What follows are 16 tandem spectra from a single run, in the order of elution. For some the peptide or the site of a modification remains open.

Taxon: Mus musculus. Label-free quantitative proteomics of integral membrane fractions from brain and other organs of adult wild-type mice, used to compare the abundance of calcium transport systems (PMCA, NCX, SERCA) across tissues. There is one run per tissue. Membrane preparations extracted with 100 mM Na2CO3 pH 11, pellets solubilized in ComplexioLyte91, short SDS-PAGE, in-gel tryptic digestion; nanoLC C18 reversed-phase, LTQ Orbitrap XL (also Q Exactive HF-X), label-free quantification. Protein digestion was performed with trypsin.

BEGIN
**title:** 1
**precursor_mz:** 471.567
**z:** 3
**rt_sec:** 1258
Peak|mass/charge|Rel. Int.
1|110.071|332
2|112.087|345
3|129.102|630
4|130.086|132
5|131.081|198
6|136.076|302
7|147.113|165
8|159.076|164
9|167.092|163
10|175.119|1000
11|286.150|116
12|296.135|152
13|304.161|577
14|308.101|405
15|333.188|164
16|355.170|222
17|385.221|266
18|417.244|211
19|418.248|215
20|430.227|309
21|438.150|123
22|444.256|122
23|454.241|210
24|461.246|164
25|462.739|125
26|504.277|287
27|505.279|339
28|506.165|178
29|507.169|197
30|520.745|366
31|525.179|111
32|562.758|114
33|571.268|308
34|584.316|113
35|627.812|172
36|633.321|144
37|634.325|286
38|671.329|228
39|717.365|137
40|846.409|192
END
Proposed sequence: ASLTH[Carbamidomethyl]EQQQSAR
Reliability: 75%
Also possible: none of these - 25%
Explained peaks:
175.119 → y1
520.745 → y8++
112.087 → imm R-NH3
110.071 → imm H
571.268 → y9++
671.329 → y11++
131.081 → a2
846.409 → y7
627.812 → y10++
461.246 → y4
159.076 → b2
333.188 → y3
717.365 → y6
286.150 → y5-H2O++
562.758 → y9-NH3++

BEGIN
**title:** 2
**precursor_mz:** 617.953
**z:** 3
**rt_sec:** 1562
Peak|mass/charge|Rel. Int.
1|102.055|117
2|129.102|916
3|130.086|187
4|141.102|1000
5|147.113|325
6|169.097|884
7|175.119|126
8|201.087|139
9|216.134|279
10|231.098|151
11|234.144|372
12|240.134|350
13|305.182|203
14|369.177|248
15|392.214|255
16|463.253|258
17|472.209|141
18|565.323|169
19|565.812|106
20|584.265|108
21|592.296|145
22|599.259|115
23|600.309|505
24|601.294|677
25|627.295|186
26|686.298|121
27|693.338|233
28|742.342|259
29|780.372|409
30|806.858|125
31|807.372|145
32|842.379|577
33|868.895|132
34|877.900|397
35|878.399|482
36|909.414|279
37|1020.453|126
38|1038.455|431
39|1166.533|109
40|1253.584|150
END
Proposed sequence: PAAETESKEESTEASASK
Reliability: 99%
Calculated mass: 1850.8381 Da
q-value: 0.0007
From protein: Signal peptide peptidase (Hm13, Q9D8V0)
Cleavage: one end was not made by the enzyme
Explained peaks:
141.102 → a2
129.102 → y1-H2O
169.097 → b2
842.379 → y16++
878.399 → y17++ M+1
1038.455 → y10
780.372 → y8
877.900 → y17++
234.144 → y2
240.134 → b3
147.113 → y1
909.414 → y9
216.134 → y2-H2O
742.342 → y14++
463.253 → y5
392.214 → y4
369.177 → b4
693.338 → y7
305.182 → y3
130.086 → y1-NH3
627.295 → y12++
231.098 → internal-ET
1253.584 → y12
592.296 → y6
201.087 → internal-AE
868.895 → y17-H2O++
1020.453 → y10-H2O
806.858 → y15++
686.298 → b7
102.055 → imm E

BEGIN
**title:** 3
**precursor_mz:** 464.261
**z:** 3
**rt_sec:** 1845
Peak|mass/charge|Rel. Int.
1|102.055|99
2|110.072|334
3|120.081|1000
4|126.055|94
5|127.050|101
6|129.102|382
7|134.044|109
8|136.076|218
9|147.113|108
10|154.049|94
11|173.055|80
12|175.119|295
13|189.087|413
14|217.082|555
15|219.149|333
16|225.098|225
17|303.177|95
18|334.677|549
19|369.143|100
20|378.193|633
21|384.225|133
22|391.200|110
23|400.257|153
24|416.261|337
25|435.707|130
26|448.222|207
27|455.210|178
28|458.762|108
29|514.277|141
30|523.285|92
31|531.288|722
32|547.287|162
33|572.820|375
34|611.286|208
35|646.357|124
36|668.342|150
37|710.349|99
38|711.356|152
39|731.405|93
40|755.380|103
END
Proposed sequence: FVVEK[Carbamidomethyl]AEQQKK
Reliability: 65%
Also possible: none of these - 35%
Explained peaks:
120.081 → imm F
129.102 → y1-H2O
572.820 → y9++
219.149 → a2
514.277 → y8-H2O++
147.113 → y1
458.762 → y7++
102.055 → imm E
731.405 → b6
523.285 → y8++

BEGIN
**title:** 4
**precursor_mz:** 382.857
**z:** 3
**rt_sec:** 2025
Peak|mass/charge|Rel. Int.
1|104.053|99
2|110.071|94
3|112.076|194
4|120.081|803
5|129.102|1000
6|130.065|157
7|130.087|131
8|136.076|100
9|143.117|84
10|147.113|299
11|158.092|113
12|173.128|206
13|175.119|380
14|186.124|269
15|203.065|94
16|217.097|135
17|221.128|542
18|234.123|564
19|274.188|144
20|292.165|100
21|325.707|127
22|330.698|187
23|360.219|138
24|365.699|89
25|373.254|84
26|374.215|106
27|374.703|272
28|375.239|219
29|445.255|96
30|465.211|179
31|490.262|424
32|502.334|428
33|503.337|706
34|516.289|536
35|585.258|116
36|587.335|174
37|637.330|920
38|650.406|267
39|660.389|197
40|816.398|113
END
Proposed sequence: KSDGGDMT[Dehydrated]VVR
Reliability: 35%
Also possible: none of these - 65%
Explained peaks:
175.119 → y1
587.335 → y5
274.188 → y2
816.398 → y8
158.092 → y1-NH3
104.053 → imm M
373.254 → y3

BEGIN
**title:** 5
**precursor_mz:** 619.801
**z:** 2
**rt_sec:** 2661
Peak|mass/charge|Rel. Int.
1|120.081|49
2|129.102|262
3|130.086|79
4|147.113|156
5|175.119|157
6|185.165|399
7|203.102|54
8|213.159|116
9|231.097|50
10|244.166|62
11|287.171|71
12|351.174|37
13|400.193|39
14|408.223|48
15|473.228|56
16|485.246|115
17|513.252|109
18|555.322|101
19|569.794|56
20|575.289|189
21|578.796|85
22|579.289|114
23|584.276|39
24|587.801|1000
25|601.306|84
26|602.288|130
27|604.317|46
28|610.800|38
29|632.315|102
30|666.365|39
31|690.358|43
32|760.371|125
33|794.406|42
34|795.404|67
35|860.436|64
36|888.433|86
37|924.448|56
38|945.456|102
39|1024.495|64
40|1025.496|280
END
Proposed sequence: [Formyl]-RNSVFQQGM[Oxidation]K
Reliability: 55%
Also possible: RNS[Formyl]VFQQGM[Oxidation]K - 10%; none of these - 35%
Positional isomers that this scan does not fully resolve.
Explained peaks (first sequence):
587.801 → precursor-CH4SO++
129.102 → y1-H2O
147.113 → y1
760.371 → b6
485.246 → b4
632.315 → b5
945.456 → b8
888.433 → b7
130.086 → y1-NH3
287.171 → y3-CH4SO
860.436 → a7
473.228 → b8++
120.081 → imm F
604.317 → a5
690.358 → y6-CH4SO
610.800 → precursor-H2O++
351.174 → y3

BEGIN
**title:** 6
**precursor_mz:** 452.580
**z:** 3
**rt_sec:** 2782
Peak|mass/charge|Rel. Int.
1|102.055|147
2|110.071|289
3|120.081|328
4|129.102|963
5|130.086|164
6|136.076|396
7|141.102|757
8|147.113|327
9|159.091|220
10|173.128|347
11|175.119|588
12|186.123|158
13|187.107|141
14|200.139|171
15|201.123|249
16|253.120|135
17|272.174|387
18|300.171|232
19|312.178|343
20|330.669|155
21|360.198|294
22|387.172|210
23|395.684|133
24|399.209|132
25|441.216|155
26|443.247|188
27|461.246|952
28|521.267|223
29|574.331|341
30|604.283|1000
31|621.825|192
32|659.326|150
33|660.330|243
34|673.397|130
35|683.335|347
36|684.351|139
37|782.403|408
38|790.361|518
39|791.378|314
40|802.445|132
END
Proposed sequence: ID[Dehydrated]GTGKEVITANR
Reliability: 45%
Also possible: IDGT[Dehydrated]GKEVITANR - 40%; none of these - 15%
Positional isomers that this scan does not fully resolve.
From protein: Low-density lipoprotein receptor-related protein 2 (Lrp2, A2ARV4)
Explained peaks (first sequence):
461.246 → y4
175.119 → y1
782.403 → b8
683.335 → b7
574.331 → y5
360.198 → y3
621.825 → y12++
443.247 → internal-EVIT
102.055 → imm E
802.445 → y7
673.397 → y6

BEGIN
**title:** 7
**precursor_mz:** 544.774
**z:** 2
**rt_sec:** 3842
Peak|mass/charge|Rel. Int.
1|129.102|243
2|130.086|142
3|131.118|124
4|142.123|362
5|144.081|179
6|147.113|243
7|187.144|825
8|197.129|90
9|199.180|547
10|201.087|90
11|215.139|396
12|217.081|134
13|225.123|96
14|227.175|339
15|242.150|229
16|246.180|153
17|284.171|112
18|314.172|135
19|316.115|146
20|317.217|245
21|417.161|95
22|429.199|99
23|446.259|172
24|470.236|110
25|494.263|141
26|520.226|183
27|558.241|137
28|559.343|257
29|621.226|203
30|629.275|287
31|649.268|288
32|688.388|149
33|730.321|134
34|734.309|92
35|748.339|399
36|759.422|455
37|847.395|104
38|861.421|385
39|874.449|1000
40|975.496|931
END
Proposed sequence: LQLLC[Trioxidation]GEHK
Reliability: 40%
Also possible: none of these - 60%
Explained peaks:
129.102 → y1-H2O
147.113 → y1
242.150 → b2
621.226 → y5
130.086 → y1-NH3
284.171 → y2
470.236 → y4
847.395 → y7
225.123 → b2-NH3
734.309 → y6

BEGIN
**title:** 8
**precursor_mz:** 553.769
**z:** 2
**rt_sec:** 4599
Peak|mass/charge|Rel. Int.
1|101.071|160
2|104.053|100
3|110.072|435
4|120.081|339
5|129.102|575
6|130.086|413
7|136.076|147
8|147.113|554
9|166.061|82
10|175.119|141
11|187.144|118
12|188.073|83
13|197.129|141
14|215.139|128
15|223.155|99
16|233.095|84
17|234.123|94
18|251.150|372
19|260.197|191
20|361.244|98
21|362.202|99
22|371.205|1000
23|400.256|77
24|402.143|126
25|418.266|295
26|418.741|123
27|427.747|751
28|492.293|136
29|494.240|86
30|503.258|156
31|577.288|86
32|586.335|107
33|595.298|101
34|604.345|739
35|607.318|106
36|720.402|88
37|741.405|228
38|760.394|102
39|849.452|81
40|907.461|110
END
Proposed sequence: TC[Trioxidation]LHWGTLK
Reliability: 90%
Calculated mass: 1105.5226 Da
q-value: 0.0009
Explained peaks:
371.205 → y6++
427.747 → y7++
604.345 → y5
129.102 → y1-H2O
147.113 → y1
110.072 → imm H
130.086 → y1-NH3
251.150 → internal-LH
418.266 → y4
741.405 → y6
260.197 → y2
197.129 → internal-TL-H2O
215.139 → internal-TL
402.143 → internal-C[Trioxidation]LH
418.741 → y7-H2O++
187.144 → internal-TL-CO
586.335 → y5-H2O
223.155 → internal-LH-CO
362.202 → y6-H2O++
361.244 → y3
494.240 → y8-H2O++
400.256 → y4-H2O

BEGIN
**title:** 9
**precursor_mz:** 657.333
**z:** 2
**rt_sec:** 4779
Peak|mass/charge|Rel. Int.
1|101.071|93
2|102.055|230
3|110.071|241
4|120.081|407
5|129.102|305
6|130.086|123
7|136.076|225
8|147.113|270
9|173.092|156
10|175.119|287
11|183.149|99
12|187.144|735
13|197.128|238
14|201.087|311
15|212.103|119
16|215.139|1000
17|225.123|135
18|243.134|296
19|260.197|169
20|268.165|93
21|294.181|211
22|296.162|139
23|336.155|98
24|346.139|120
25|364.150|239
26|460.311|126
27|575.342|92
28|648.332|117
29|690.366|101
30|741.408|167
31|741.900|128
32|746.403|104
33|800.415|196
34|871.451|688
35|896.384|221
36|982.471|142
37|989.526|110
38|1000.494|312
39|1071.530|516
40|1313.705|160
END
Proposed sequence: ELAEAQD[Dehydrated]DSILK
Reliability: 40%
Also possible: none of these - 60%
Explained peaks:
215.139 → a2
871.451 → y8
1071.530 → y10
1000.494 → y9
201.087 → internal-AE
129.102 → y1-H2O
243.134 → b2
147.113 → y1
102.055 → a1
800.415 → y7
260.197 → y2
173.092 → internal-AE-CO
296.162 → b3-H2O
225.123 → b2-H2O
460.311 → y4
130.086 → y1-NH3
648.332 → precursor-H2O++
101.071 → imm Q
575.342 → y5

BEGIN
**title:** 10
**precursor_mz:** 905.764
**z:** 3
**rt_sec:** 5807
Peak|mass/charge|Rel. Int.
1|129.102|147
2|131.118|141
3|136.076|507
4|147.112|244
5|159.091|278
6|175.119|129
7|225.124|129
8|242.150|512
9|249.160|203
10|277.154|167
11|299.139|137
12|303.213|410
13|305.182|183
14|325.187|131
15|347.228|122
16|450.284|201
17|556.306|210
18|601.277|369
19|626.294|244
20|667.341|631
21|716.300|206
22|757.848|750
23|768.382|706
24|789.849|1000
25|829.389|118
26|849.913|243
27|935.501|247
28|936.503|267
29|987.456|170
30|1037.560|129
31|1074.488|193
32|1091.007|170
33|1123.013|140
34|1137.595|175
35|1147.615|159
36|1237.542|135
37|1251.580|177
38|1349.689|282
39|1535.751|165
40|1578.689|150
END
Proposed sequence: LQTQPPSLSGQPPM[Oxidation]YSGTLDC[Trioxidation]FRK
Reliability: 55%
Also possible: LQTQPPSLSGQP[Oxidation]PMYSGTLDC[Trioxidation]FRK - 15%; LQTQPPSLSGQPP[Oxidation]MYSGTLDC[Trioxidation]FRK - 15%
Positional isomers that this scan does not fully resolve.
From protein: Mitochondrial carnitine/acylcarnitine carrier protein (Slc25a20, Q9Z2Z6)
Explained peaks (first sequence):
789.849 → y13++
757.848 → y13-CH4SO++
242.150 → b2
136.076 → imm Y
303.213 → y2
601.277 → y4
147.112 → y1
716.300 → y5
450.284 → y3
1074.488 → y9
1137.595 → b11
987.456 → y8
1578.689 → y13
129.102 → y1-H2O
1123.013 → y20++
1237.542 → y10
325.187 → b3-H2O
225.124 → b2-NH3
829.389 → y6

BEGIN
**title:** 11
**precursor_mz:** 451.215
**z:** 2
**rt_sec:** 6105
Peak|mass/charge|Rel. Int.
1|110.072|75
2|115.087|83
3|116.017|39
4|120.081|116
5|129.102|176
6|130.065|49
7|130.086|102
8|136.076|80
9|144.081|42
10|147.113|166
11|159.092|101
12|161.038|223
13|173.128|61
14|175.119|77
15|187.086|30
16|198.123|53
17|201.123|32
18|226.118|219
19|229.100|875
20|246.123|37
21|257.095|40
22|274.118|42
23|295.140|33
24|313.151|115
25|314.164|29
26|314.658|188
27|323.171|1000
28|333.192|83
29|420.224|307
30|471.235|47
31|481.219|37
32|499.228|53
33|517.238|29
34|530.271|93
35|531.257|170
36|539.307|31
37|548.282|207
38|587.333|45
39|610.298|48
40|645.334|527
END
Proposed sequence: C[Pyro-carbamidomethyl]IPQSWK
Reliability: 75%
Also possible: none of these - 25%
Explained peaks:
323.171 → y5++
229.100 → a2
645.334 → y5
420.224 → y3
226.118 → internal-PQ
548.282 → y4
314.658 → y5-NH3++
129.102 → y1-H2O
531.257 → y4-NH3
147.113 → y1
313.151 → internal-PQS
130.086 → y1-NH3
159.092 → imm W
530.271 → y4-H2O
333.192 → y2
499.228 → internal-PQSW
198.123 → internal-PQ-CO
274.118 → internal-SW
257.095 → b2
116.017 → a1
246.123 → internal-SW-CO
295.140 → internal-PQS-H2O
314.164 → y5-H2O++

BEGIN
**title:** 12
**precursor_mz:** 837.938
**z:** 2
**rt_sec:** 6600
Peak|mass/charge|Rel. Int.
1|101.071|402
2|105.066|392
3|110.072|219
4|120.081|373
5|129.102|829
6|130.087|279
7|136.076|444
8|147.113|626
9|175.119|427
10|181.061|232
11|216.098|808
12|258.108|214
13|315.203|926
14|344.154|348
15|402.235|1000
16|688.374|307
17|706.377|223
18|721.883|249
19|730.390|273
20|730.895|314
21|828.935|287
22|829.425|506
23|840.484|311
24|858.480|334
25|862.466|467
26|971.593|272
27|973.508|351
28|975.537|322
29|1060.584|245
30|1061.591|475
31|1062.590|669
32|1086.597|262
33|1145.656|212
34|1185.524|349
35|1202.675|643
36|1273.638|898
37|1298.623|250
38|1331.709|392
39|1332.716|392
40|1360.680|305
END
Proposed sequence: SQQEGGILPLLDSPAK and a sodium ion in place of a proton (+21.982 Da), position not fixed by the fragments
Reliability: 90%
From protein: UDP-glucuronosyltransferase 1A7 (Ugt1a7, Q6ZQM8)
Explained peaks:
402.235 → y4
315.203 → y3
1273.638 → b12
129.102 → y1-H2O
216.098 → b2
1202.675 → y12
147.113 → y1
829.425 → precursor-NH3++
862.466 → y8
101.071 → imm Q
1332.716 → y13 M+1
1331.709 → y13
344.154 → b3
730.895 → y14++ M+1
1360.680 → b13
828.935 → precursor-H2O++
130.087 → y1-NH3
730.390 → y14++
721.883 → y14-NH3++
258.108 → internal-QE
1145.656 → y11

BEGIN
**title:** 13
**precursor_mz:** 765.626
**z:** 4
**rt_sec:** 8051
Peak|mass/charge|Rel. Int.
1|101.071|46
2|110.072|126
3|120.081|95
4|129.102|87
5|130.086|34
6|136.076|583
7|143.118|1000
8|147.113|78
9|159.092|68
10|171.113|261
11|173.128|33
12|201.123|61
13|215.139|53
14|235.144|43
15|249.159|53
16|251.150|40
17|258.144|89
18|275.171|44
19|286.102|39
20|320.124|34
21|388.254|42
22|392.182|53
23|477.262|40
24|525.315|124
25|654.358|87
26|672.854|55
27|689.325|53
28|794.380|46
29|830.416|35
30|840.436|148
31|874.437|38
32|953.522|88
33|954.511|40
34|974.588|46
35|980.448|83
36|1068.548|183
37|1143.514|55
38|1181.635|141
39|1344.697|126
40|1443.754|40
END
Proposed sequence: GLSSYLHTYQYSN[Deamidated]TVYLDLWEHLQK
Reliability: 80%
Also possible: GLSSYLHTYQ[Deamidated]YSNTVYLDLWEHLQK - 10%
Positional isomers that this scan does not fully resolve.
From protein: Aminopeptidase N (Anpep, P97449)
Explained peaks (first sequence):
143.118 → a2
136.076 → imm Y
171.113 → b2
1068.548 → y8
840.436 → y6
1181.635 → y9
1344.697 → y10
110.072 → imm H
525.315 → y4
258.144 → b3
953.522 → y7
129.102 → y1-H2O
654.358 → y5
147.113 → y1
159.092 → imm W
201.123 → internal-LS
672.854 → y10++
392.182 → internal-YLD
101.071 → imm Q
275.171 → y2
388.254 → y3
477.262 → y7++
1443.754 → y11
251.150 → internal-LH
830.416 → y13++
130.086 → y1-NH3
173.128 → internal-LS-CO

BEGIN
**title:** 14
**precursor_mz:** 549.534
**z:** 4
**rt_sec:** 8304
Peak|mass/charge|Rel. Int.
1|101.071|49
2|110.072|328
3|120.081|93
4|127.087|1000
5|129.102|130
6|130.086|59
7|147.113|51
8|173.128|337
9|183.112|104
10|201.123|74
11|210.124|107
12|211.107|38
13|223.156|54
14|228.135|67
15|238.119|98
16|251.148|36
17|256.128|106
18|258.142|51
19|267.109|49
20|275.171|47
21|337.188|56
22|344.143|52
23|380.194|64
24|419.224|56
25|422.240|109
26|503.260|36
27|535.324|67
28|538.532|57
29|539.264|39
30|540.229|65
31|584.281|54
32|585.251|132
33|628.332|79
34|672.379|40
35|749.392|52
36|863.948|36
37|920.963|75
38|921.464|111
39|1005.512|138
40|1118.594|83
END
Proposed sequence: [Carbamidomethyl]-PTVDDILEHIGEFHLFQK
Reliability: 70%
Also possible: none of these - 30%
Explained peaks:
127.087 → a1
173.128 → internal-TV-CO
110.072 → imm H
1005.512 → y8
585.251 → b5
129.102 → y1-H2O
921.464 → y15++ M+1
422.240 → y3
256.128 → b2
183.112 → internal-TV-H2O
238.119 → b2-H2O
120.081 → imm F
1118.594 → y9
628.332 → y10++
920.963 → y15++
201.123 → internal-TV
535.324 → y4
228.135 → a2
380.194 → internal-LEH
130.086 → y1-NH3
419.224 → y10+++
337.188 → b3-H2O
223.156 → internal-HI-CO
749.392 → y12++
344.143 → internal-DDI
258.142 → y2-NH3
147.113 → y1
267.109 → internal-EH
101.071 → imm Q
275.171 → y2
672.379 → y5
539.264 → b9++
251.148 → internal-HI
503.260 → y8++

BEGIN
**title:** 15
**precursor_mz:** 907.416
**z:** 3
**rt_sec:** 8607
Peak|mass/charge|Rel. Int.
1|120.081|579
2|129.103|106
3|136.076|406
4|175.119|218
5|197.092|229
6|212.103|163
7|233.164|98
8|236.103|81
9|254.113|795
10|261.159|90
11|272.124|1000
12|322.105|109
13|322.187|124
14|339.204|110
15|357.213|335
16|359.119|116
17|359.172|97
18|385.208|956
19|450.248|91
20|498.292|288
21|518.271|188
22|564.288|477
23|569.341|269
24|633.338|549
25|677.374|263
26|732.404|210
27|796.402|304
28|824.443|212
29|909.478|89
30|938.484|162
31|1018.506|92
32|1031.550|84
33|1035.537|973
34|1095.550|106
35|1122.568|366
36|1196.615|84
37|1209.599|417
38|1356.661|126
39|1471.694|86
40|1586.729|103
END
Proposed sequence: [Formyl]-VSGILFNDEMDDFSSPNFINQFR
Reliability: 90%
Calculated mass: 2719.2224 Da
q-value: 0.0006
From protein: Glutathione hydrolase 1 proenzyme (Ggt1, Q60928)
Explained peaks:
272.124 → b3
1035.537 → y8
385.208 → b4
254.113 → b3-H2O
120.081 → imm F
564.288 → y4
1209.599 → y10
1122.568 → y9
357.213 → a4
498.292 → b5
677.374 → y5
197.092 → b2-H2O
175.119 → y1
824.443 → y6
518.271 → y8++
212.103 → internal-PN
938.484 → y7
1356.661 → y11
322.187 → y2
359.119 → internal-NDE
1586.729 → y13
233.164 → internal-LF-CO
359.172 → internal-PNF
1018.506 → y8-NH3
450.248 → y3
261.159 → internal-LF
1471.694 → y12

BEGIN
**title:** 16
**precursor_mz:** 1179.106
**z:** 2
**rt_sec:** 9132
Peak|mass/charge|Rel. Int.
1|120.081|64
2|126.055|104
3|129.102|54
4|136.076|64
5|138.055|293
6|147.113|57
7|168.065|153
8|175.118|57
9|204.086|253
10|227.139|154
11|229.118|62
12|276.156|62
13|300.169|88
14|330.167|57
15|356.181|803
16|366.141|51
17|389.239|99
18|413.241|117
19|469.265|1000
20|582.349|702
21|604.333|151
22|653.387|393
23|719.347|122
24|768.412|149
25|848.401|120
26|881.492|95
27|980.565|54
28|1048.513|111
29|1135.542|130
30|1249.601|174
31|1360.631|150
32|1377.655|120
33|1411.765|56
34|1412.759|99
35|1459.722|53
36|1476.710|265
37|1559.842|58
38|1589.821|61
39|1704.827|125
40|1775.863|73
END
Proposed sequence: [Formyl]-VVELLADIVQNSSLEDSQIEK
Reliability: 90%
Calculated mass: 2356.2010 Da
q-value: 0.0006
From protein: Cytochrome b-c1 complex subunit 1, mitochondrial (Uqcrc1, Q9CZ13)
Explained peaks:
469.265 → b4
356.181 → b3
582.349 → b5
653.387 → b6
1476.710 → y13
1249.601 → y11
227.139 → b2
604.333 → y5
1360.631 → y12-NH3
768.412 → b7
1135.542 → y10
1704.827 → y15
848.401 → y7
1377.655 → y12
413.241 → internal-LLAD
1048.513 → y9
389.239 → y3
881.492 → b8
1775.863 → y16
229.118 → internal-VE
276.156 → y2
330.167 → internal-SLE
147.113 → y1
129.102 → y1-H2O
980.565 → b9